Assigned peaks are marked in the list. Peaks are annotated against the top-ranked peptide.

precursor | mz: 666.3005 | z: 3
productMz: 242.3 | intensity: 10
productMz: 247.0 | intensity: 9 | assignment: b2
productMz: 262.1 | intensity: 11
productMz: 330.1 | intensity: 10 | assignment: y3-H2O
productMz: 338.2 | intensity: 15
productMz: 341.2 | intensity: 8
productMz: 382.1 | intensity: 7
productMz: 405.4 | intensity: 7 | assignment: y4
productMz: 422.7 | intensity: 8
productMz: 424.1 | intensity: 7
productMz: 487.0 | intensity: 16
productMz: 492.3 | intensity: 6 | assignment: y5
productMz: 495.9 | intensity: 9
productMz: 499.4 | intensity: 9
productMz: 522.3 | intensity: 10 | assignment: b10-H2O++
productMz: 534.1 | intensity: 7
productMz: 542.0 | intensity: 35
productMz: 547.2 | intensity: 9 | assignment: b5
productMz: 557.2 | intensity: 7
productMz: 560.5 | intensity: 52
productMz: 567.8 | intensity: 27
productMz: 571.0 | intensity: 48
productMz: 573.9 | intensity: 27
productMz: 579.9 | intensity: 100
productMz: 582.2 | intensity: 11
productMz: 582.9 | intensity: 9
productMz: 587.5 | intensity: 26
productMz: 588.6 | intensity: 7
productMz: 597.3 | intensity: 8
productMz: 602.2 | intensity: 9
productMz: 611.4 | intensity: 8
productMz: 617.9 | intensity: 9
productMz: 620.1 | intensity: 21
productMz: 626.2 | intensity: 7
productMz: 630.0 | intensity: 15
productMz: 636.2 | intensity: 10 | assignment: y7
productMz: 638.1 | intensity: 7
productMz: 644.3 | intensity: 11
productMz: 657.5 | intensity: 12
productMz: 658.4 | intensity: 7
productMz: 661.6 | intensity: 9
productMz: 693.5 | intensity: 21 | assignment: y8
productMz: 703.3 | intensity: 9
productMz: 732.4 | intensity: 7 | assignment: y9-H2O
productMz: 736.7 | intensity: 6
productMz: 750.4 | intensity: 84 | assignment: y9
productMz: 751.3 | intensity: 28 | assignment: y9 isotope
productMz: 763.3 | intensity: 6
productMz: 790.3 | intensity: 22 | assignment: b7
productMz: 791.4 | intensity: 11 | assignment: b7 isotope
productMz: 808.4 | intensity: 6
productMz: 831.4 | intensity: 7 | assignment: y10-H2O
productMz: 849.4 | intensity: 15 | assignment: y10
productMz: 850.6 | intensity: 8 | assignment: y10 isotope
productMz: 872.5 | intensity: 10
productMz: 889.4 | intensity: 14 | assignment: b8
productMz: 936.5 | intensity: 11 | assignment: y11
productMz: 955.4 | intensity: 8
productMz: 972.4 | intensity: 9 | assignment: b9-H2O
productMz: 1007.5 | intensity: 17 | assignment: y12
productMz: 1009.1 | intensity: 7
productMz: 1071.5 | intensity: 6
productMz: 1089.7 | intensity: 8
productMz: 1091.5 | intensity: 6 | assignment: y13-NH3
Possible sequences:
1. M[+15.9949]VGENNEVTASVGGGSSGNSK	0.99
Mods: oxidation on M1
Elemental formula: C77H129N25O35S
Theoretical neutral mass: 1995.8804 Da
Precursor error: -0.3 ppm
Backbone bonds with an ion: 12 of 20

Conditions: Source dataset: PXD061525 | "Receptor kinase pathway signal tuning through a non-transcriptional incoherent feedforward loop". The sample analysed here came from Arabidopsis thaliana. Conditions of this sample: treatment: CLE45 peptide; material: roots; dose: 20 nM; time: 3 h treatment; extract: anti-GFP immunoprecipitate, gel lane 15-250 kDa. Protease for the digest: trypsin. Instrument for these spectra: Orbitrap Fusion. MS2 resolution: low (0.5 m/z tolerance).